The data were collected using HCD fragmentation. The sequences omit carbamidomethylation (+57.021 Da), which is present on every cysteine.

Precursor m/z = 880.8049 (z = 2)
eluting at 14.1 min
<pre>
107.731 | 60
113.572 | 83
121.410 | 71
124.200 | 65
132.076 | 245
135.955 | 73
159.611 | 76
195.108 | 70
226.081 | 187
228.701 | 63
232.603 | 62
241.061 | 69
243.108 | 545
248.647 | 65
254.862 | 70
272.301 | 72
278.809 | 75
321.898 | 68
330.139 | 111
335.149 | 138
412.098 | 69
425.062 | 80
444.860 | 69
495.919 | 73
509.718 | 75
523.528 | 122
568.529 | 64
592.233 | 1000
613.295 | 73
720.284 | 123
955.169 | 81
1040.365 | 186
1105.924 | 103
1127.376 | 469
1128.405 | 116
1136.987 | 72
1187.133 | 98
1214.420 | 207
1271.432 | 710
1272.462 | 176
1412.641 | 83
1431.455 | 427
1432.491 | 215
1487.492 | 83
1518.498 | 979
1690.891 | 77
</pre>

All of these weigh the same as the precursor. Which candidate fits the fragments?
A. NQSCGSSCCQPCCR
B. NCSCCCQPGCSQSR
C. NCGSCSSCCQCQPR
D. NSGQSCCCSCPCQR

Choose A, NQSCGSSCCQPCCR.

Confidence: 99%
Peaks accounted for: y2 (335.149) | y4 (592.233) | y5 (720.284) | y7 (1040.365) | y8 (1127.376) | y9 (1214.420) | y10 (1271.432) | y11 (1431.455) | y12 (1518.498) | b2 (243.108) | b3 (330.139) | b2-NH3 (226.081)